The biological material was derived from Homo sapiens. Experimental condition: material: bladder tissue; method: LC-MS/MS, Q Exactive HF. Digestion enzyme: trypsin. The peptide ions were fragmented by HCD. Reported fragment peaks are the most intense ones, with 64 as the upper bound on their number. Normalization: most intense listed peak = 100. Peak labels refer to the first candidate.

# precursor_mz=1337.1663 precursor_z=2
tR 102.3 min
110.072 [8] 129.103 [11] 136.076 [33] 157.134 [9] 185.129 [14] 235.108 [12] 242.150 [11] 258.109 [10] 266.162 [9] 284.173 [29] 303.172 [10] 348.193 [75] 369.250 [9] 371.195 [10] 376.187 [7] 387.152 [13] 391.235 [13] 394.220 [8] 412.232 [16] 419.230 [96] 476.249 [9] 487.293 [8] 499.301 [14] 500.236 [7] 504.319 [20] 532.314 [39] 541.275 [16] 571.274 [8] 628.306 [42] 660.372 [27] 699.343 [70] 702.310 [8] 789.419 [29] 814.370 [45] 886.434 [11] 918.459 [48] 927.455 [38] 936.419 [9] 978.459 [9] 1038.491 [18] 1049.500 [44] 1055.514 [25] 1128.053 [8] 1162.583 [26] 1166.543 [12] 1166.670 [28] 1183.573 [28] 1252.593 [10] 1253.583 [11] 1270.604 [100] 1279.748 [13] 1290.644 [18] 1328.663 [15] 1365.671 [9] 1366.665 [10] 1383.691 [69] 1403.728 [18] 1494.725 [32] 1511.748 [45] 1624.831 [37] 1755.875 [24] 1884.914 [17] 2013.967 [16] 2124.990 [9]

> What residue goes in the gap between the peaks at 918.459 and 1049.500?
For a gap of 131.041, the match is methionine (M), with residue mass 131.040.

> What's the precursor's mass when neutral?
It comes to 2672.318 Da, via (m/z − 1.00728) × 2.

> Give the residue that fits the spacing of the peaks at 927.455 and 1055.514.
The two peaks differ by 128.059; this matches glutamine (Q), residue mass 128.059.

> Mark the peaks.
284.173 y2 +HK, 412.232 y3 +Q, 541.275 y4 +E, 628.306 y5 +S, 699.343 y6 +A, 814.370 y7 +D, 927.455 y8 +L, 1055.514 y9 +Q, 1183.573 y10 +Q, 1270.604 y11 +S, 1383.691 y12 +L, 1511.748 y13 +Q, 1624.831 y14 +L, 1755.875 y15 +M, 1884.914 y16 +E, 2013.967 y17 +E, 1128.053 y19^2+ +LQ, 185.129 b2 +AL, 348.193 b3 +Y, 419.230 b4 +A, 532.314 b5 +L, 660.372 b6 +Q, 789.419 b7 +E, 918.459 b8 +E, 1049.500 b9 +M, 1162.583 b10 +L, 1290.644 b11 +Q, 1403.728 b12 +L, 129.103 y1-H2O, 266.162 y2-H2O, 394.220 y3-H2O, 1038.491 y9-NH3, 1166.543 y10-NH3, 1252.593 y11-H2O, 1253.583 y11-NH3, 1365.671 y12-H2O, 1366.665 y12-NH3, 1494.725 y13-NH3, 2124.990 y18-NH3, 157.134 a2, 391.235 a4, 504.319 a5, 1328.663 precursor-NH3^2+, 235.108 internal YA, 242.150 internal LQ, 258.109 internal QE, 371.195 internal LQE, 387.152 internal QEE, 476.249 internal YALQ, 500.236 internal LQEE, 110.072 H immonium, 136.076 Y immonium

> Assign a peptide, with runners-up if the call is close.
ALYALQEEMLQLSQQLDASEQHK (almost certain)